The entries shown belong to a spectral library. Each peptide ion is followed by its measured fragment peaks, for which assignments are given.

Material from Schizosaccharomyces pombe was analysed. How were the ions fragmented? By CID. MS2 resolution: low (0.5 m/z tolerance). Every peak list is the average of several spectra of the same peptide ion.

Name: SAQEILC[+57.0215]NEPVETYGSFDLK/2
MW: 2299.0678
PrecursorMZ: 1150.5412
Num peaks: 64
375.30 4 y3+
511.30 4 b5-H2O+
522.30 5 y4+
529.30 4 b5+
609.40 5 y5+
642.40 7 b6+
666.40 26 y6+
667.40 4 y6+ M+1
802.30 5 b7+
829.40 20 y7+
830.40 5 y7+ M+1
899.30 7 b8-NH3+
930.40 29 y8+
931.40 8 y8+ M+1
1010.30 7
1027.50 9 b9-H2O+
1028.40 24 b9-NH3+
1029.40 7 b9-NH3+ M+1
1041.40 5 y9-H2O+
1045.40 44 b9+
1046.50 11 b9+ M+1
1059.50 29 y9+
1060.50 11 y9+ M+1
1096.90 9
1098.00 6
1115.80 5
1118.70 14
1123.80 5
1132.80 16
1133.60 7
1224.60 6 b11-NH3+
1237.60 6 y11-H2O+
1241.60 13 b11+
1242.60 5 b11+ M+1
1255.50 100 y11+
1256.60 39 y11+ M+1
1353.20 5
1366.70 5 y12-H2O+
1370.50 12 b12+
1371.60 6 b12+ M+1
1384.60 20 y12+
1385.70 6 y12+ M+1
1453.40 4
1471.70 8 b13+
1472.50 5 b13+ M+1
1498.60 18 y13+
1499.60 8 y13+ M+1
1616.70 7 b14-H2O+
1617.80 7
1634.60 16 b14+
1635.60 8 b14+ M+1
1641.70 11 y14-NH3+
1642.60 5 y14-NH3+ M+1
1658.70 26 y14+
1659.70 16 y14+ M+1
1691.80 5 b15+
1771.80 23 y15+
1772.80 13 y15+ M+1
1778.80 5 b16+
1884.80 4 y16+
1908.00 5
1908.70 5 b17-NH3+
1925.70 9 b17+
1926.70 7 b17+ M+1
Assignment confidence: confident

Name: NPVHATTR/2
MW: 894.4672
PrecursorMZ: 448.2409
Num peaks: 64
175.20 4 y1+
195.10 4 b2-NH3+
212.10 7 b2+
237.10 3
252.20 2
259.20 2
262.10 4
263.20 4
276.20 3 y2+
277.20 3
293.20 29 b3-H2O+
294.20 11
311.20 13 b3+
325.30 2
333.30 2
342.80 19 y6++
344.10 4
348.40 2
360.30 2
369.20 3
377.20 7 y3+
379.30 2
382.30 6
386.20 2
387.30 6
391.30 21 y7++
395.30 7
396.20 2
398.60 2
402.20 2
404.20 7
405.20 2
405.80 2
407.30 9
410.30 3
412.40 10
413.30 9
416.00 3
417.00 2
418.10 2
418.60 2
420.30 3
421.30 4
422.20 3
426.50 2
427.10 3
430.10 51
431.30 44
432.10 42
433.50 2
436.50 6
439.10 100 prec-H2O++
439.90 93
442.00 5
502.30 2 b5-NH3+
519.30 3 b5+
567.20 2
585.30 72 y5+
586.50 12
620.10 2
636.30 4
684.40 9 y6+
685.60 2 y6+ M+1
694.40 4
Assignment confidence: confident

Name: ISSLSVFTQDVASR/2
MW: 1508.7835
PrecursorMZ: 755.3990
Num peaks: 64
262.20 9 y2+
333.20 17 y3+
432.40 9 y4+
438.20 8
474.30 14
545.30 14
547.20 21 y5+
551.30 13
561.60 11
569.30 11 b6-H2O+
587.40 10 b6+
646.50 19
655.30 14 y12++
669.20 8
675.40 29 y6+
676.30 11 y6+ M+1
689.60 9
701.80 9
702.50 17
703.20 8
710.20 7
713.20 8
716.00 7
718.60 12
719.70 44
720.50 17
724.70 8
726.60 8
728.40 16
729.10 18
731.20 10
733.30 16
734.30 25 b7+
735.10 10
735.70 9
736.70 12
737.50 52
738.50 15
739.60 11
740.30 10
741.00 11
742.60 20
743.60 11
745.70 56
746.70 47
776.30 31 y7+
777.50 10
799.30 8
834.80 9
903.30 8
905.40 9 y8-H2O+
906.40 8
922.10 13
923.50 100 y8+
924.50 37 y8+ M+1
945.30 9
947.20 7
1022.50 22 y9+
1023.60 11 y9+ M+1
1096.60 10
1109.50 30 y10+
1110.50 17 y10+ M+1
1159.50 8 b11-H2O+
1212.60 8
Assignment confidence: confident